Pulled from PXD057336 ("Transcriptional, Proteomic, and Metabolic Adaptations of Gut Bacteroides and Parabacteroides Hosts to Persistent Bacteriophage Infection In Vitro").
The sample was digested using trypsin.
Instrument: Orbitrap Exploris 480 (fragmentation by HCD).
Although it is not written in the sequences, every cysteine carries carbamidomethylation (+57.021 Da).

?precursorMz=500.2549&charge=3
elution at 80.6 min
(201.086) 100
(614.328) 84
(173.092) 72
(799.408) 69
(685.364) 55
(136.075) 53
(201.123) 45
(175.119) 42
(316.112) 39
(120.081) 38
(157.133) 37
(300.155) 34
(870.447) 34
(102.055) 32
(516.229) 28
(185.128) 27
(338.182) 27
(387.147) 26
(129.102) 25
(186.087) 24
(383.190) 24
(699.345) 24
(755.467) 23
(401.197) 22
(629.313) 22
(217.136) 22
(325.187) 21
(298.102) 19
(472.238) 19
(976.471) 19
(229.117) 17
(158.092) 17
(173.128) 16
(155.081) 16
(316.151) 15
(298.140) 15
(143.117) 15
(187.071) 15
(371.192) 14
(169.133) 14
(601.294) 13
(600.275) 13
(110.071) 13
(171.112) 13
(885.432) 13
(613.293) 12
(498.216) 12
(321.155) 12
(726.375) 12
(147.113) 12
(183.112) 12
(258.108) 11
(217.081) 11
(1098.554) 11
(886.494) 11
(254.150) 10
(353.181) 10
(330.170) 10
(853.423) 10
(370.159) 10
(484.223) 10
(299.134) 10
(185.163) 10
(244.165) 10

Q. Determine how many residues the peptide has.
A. 13 residues long.

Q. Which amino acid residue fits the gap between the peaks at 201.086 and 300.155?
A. The match is valine (V): gap 99.069, residue mass 99.068.

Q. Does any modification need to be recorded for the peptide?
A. No, none.

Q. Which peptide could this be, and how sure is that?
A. AEVTDIANAIYYR
Reliability: 0.99

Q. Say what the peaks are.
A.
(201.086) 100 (b2)
(614.328) 84 (y4)
(173.092) 72 (a2)
(799.408) 69 (y6)
(685.364) 55 (y5)
(136.075) 53 (immonium Y)
(201.123) 45 (int(VT))
(175.119) 42 (y1)
(316.112) 39 (?)
(120.081) 38 (?)
(157.133) 37 (int(IA-CO))
(300.155) 34 (b3)
(870.447) 34 (y7)
(102.055) 32 (immonium E)
(516.229) 28 (b5)
(185.128) 27 (int(IA))
(338.182) 27 (y2)
(387.147) 26 (?)
(129.102) 25 (?)
(186.087) 24 (int(AN))
(383.190) 24 (b4-H2O)
(699.345) 24 (?)
(755.467) 23 (?)
(401.197) 22 (?)
(629.313) 22 (b6)
(217.136) 22 (?)
(325.187) 21 (?)
(298.102) 19 (?)
(472.238) 19 (?)
(976.471) 19 (?)
(229.117) 17 (int(EV))
(158.092) 17 (y1-NH3)
(173.128) 16 (int(VT-CO))
(155.081) 16 (?)
(316.151) 15 (int(VTD))
(298.140) 15 (int(VTD-H2O))
(143.117) 15 (?)
(187.071) 15 (?)
(371.192) 14 (?)
(169.133) 14 (?)
(601.294) 13 (?)
(600.275) 13 (?)
(110.071) 13 (?)
(171.112) 13 (?)
(885.432) 13 (b9)
(613.293) 12 (?)
(498.216) 12 (b5-H2O)
(321.155) 12 (y2-NH3)
(726.375) 12 (?)
(147.113) 12 (?)
(183.112) 12 (int(VT-H2O))
(258.108) 11 (?)
(217.081) 11 (int(TD))
(1098.554) 11 (y9)
(886.494) 11 (?)
(254.150) 10 (?)
(353.181) 10 (?)
(330.170) 10 (?)
(853.423) 10 (y7-NH3)
(370.159) 10 (?)
(484.223) 10 (?)
(299.134) 10 (?)
(185.163) 10 (?)
(244.165) 10 (?)

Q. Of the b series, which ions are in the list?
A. b2, b3, b5, b6 and b9.

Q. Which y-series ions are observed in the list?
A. y1, y2, y4, y5, y6, y7 and y9.

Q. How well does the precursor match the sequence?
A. Computed m/z 500.2561, giving -2.3 ppm error.

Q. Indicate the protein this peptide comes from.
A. Pyruvate kinase (BT_2841, Q8A3W3, Bacteroides thetaiotaomicron), residues 288 to 300; number of other genes with the same peptide: 6.